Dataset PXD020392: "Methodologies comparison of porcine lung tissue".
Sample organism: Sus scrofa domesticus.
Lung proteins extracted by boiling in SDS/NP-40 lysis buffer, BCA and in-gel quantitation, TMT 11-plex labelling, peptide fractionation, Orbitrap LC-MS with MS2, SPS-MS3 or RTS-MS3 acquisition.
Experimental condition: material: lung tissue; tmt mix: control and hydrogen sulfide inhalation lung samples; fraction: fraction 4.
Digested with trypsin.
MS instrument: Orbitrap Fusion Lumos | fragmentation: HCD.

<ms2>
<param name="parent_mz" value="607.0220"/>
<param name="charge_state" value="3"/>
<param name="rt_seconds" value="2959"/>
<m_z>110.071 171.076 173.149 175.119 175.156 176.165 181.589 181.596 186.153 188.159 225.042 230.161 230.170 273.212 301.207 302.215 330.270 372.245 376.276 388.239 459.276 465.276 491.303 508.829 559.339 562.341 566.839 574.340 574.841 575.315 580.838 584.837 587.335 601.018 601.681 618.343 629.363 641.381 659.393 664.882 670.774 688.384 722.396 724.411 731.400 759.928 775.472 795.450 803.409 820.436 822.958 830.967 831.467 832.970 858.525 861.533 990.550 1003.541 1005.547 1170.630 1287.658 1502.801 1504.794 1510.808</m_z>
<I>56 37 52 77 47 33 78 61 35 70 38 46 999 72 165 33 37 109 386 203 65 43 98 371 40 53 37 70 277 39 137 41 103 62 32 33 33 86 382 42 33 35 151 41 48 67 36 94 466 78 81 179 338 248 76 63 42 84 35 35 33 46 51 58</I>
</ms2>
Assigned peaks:
y1	376.276
y2	491.303
y3	562.341
y4	659.393
y5++	508.829
y9++	724.411
y10++	759.928
b1	301.207
b2	372.245
b3	459.276
b4	587.335
b5	688.384
b6	803.409
b7++	580.838
b8++	629.363
b9++	664.882
b10++	722.396
y4-H2O	641.381
a1	273.212
a4	559.339
parent-H2O+++	601.018
int TDK[TMT6plex]	574.340
cleaved tag	230.170
Match: [TMT6plex]-AASQTDK[TMT6plex]PADK[TMT6plex]
Assignment confidence: 0.99
Mods: a TMT 6/10/11-plex tag on the N-terminus, a TMT 6/10/11-plex tag on K7 and a TMT 6/10/11-plex tag on K11 | Elemental formula: C70[13C]12H138N17[15N]3O25 | Calculated mass: 1818.0456 Da | Error: -0.8 ppm | Share of listed intensity explained: 57% | Backbone bonds with an ion: 10 of 10 | Precursor neutral mass: 1818.044 Da